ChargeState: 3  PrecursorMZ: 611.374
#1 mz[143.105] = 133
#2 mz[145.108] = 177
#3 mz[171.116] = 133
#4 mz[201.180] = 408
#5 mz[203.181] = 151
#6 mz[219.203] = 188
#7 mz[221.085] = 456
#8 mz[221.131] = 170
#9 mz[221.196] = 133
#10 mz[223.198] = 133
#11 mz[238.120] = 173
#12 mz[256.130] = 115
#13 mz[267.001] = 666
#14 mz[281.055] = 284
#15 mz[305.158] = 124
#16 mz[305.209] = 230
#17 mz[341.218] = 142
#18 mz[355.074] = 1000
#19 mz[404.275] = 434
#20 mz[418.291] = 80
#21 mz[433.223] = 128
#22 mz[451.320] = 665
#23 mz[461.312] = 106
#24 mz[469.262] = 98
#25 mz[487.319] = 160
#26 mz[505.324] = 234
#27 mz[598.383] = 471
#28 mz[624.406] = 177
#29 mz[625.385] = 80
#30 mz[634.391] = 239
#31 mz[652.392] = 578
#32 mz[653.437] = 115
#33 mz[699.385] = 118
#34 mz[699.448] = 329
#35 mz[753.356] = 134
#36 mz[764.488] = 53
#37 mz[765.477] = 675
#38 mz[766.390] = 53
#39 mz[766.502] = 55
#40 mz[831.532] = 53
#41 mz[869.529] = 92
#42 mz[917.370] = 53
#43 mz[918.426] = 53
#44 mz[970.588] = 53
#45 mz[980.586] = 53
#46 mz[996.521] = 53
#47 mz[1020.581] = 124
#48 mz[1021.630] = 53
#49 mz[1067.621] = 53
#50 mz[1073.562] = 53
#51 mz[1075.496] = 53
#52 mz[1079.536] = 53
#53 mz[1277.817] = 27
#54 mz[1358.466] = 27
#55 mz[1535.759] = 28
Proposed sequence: [iTRAQ8plex]-VTFLPTGITFK[iTRAQ8plex] (99%)
Modified residues: an iTRAQ 8-plex tag on the N-terminus and an iTRAQ 8-plex tag on K11
Chemical formula: C74[13C]14H142N18[15N]2O21
Source protein: Junctional adhesion molecule A (F11R, Q9Y624)
Residues: 87-97
Residues whose order the peaks leave open: none
Marked peaks:
765.477,b4
451.320,y1
652.392,b3
598.383,y2
404.275,b1
699.448,y3
634.391,b3-H2O
505.324,b2
305.209,whole tag
624.406,a3
487.319,b2-H2O
341.218,y3-H2O(2+)
1020.581,b7
869.529,y5
970.588,y6
1067.621,y7

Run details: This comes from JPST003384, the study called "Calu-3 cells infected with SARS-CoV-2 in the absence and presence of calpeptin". Organism(s): Homo sapiens. Cell lysate proteins digested and fractionated (apparently cation exchange, CEX fractions); 85 min LC gradient on a TripleTOF 5600. Conditions of this sample: strain: Calu-3; material: cells. Proteolytic enzyme: trypsin. The instrument was TripleTOF 5600.